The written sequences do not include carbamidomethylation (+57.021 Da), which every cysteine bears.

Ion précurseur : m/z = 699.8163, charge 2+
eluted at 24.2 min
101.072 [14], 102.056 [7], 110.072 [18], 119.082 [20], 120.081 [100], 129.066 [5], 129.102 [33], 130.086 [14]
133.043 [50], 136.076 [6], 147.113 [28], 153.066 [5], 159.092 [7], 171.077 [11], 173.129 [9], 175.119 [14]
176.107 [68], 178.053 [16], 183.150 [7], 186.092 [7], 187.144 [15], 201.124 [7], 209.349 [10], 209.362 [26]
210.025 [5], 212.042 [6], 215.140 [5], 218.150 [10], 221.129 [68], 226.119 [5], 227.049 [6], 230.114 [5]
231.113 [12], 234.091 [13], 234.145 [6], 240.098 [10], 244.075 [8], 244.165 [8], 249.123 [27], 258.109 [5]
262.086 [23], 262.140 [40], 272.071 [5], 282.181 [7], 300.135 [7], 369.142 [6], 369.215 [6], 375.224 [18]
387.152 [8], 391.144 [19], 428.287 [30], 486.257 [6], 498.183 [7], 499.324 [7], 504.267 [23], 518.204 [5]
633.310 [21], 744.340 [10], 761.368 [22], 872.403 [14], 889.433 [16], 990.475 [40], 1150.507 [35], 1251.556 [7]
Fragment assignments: y1 at 147.113; y2 at 262.140; y3 at 375.224; y4 at 504.267; y5 at 633.310; y6 at 761.368; y7 at 889.433; y8 at 990.475; y9 at 1150.507; y10 at 1251.556; b2 at 249.123; y1-H2O at 129.102; y1-NH3 at 130.086; y4-H2O at 486.257; y6-NH3 at 744.340; y7-NH3 at 872.403; b2-H2O at 231.113; b3-H2O at 391.144; a2 at 221.129; int. TQ at 230.114; int. TC-CO at 234.091; int. QE-H2O at 240.098; int. TC-H2O at 244.075; int. QE at 258.109; int. TC at 262.086; int. QEE-H2O at 369.142; int. QEE at 387.152; int. CTQQ at 518.204; imm. Q at 101.072; imm. E at 102.056; imm. F at 120.081; imm. C(cam) at 133.043
Sequence: FTCTQQEEIDK (99%)
Mods: only the fixed ones | Theoretical neutral mass: 1397.6133 Da | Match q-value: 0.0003

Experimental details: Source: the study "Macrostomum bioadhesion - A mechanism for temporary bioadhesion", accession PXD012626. Sample organism: Macrostomum lignano. Recorded for this sample: strain: DV1; material: tail tissue; extract: deglycosylated. The digestion used trypsin. Run on Q Exactive, fragmented with HCD.